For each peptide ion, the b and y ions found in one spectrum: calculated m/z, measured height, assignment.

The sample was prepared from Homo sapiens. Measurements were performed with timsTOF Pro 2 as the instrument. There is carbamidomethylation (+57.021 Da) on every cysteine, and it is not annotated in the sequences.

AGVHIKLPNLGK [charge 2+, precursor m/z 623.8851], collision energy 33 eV
204.134,80.4 (y2)
228.134,26.8 (b3)
317.218,54.6 (y3)
365.193,79.4 (b4)
431.261,34.0 (y4)
478.277,74.2 (b5)
528.314,100.0 (y5)
606.372,86.6 (b6)
641.398,84.5 (y6)
719.456,53.6 (b7)
769.493,73.2 (y7)
816.509,26.8 (b8)
882.577,75.2 (y8)
930.552,48.5 (b9)
1019.636,51.6 (y9)
1043.636,42.3 (b10)

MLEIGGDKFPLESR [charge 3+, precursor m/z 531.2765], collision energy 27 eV
262.151,10.0 (y2)
301.169,34.5 (y5 2+)
374.174,29.7 (b3)
487.258,34.1 (b4)
496.264,45.0 (y8 2+)
504.278,25.8 (y4)
544.280,38.9 (b5)
553.285,43.2 (y10 2+)
601.318,18.8 (b11 2+)
601.330,24.9 (y5)
609.828,72.1 (y11 2+)
674.349,100.0 (y12 2+)
730.891,54.6 (y13 2+)
748.399,27.5 (y6)
876.494,13.1 (y7)
991.492,12.7 (b9)
991.521,14.8 (y8)

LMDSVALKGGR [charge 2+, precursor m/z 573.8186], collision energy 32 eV
232.140,7.8 (y2)
245.132,13.3 (b2)
289.162,19.7 (y3)
360.159,31.0 (b3)
417.257,47.7 (y4)
447.191,27.1 (b4)
530.341,26.9 (y5)
546.259,18.0 (b5)
601.378,100.0 (y6)
617.296,13.9 (b6)
700.446,29.6 (y7)
730.380,6.6 (b7)
787.478,24.7 (y8)
858.475,9.7 (b8)
902.505,93.1 (y9)
915.497,11.6 (b9)
972.518,6.4 (b10)
1033.546,12.7 (y10)

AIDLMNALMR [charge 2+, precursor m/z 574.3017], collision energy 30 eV
300.155,49.3 (b3)
306.159,16.9 (y2)
413.239,8.9 (b4)
419.243,18.9 (y3)
490.281,22.1 (y4)
544.280,14.9 (b5)
604.324,94.0 (y5)
658.323,18.3 (b6)
729.360,22.9 (b7)
735.364,89.4 (y6)
842.444,2.9 (b8)
848.448,52.1 (y7)
963.475,100.0 (y8)
973.485,9.7 (b9)
1076.559,8.6 (y9)